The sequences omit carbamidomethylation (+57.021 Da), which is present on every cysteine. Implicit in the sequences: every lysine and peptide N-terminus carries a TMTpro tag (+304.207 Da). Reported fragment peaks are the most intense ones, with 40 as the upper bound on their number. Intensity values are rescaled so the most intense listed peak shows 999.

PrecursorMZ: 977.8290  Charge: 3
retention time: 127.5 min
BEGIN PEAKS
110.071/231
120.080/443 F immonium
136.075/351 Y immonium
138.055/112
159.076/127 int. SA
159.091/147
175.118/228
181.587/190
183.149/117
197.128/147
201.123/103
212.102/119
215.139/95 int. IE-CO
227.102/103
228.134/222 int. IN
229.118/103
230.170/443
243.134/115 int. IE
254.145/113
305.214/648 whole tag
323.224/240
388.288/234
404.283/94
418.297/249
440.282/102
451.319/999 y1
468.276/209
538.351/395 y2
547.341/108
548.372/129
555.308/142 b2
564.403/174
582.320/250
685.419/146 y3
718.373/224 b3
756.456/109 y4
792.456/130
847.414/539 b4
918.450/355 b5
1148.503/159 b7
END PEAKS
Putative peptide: SYYEAN(+0.98)DSASAINIIEEAFSK (80%)
Observed mass: 2930.465 Da

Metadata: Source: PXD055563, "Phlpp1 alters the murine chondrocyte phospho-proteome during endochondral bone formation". Sample origin: Mus musculus. The sample: material: chondrocytes; extract: total protein (unenriched); fraction: 12. Digestion was done with trypsin. Instrument: Orbitrap Fusion Lumos.